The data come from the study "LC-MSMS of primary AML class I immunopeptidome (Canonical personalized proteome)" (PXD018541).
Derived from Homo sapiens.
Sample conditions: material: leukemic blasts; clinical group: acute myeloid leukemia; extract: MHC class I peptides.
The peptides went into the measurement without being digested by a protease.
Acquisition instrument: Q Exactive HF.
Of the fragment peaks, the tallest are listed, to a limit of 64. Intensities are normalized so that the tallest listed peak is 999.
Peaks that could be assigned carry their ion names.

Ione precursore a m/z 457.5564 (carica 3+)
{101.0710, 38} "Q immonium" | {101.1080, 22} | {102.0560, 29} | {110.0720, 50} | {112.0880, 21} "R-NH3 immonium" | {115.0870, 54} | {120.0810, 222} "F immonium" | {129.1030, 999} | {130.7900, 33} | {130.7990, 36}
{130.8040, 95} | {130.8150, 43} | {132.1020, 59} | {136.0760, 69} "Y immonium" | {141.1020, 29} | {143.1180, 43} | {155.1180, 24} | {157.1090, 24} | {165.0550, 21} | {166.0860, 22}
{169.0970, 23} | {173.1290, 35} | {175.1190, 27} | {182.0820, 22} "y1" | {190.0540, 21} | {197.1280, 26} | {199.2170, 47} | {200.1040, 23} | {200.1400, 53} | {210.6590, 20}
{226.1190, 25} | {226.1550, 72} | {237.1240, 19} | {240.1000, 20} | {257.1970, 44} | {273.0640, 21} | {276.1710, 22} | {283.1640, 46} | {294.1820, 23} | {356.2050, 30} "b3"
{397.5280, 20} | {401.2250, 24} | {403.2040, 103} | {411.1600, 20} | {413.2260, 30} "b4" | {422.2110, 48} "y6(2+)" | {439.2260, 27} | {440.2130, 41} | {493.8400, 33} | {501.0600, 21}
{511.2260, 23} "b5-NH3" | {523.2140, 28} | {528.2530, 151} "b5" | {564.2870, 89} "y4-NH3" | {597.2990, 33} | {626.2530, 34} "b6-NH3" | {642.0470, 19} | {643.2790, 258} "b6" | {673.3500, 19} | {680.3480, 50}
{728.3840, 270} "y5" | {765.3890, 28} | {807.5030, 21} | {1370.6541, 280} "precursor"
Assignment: RQAGDDFSRRY
How sure: high
Modified residues: none
Theoretical neutral mass: 1369.6487 Da
Precursor mass error: -1.0 ppm
Share of listed intensity explained: 38%
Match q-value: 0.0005
Source protein: Apoptosis regulator Bcl-2 (BCL2, P10415)
Residues: 98-108
Organism: Homo sapiens
Residues whose order the peaks leave open: R1-A3, F7-R10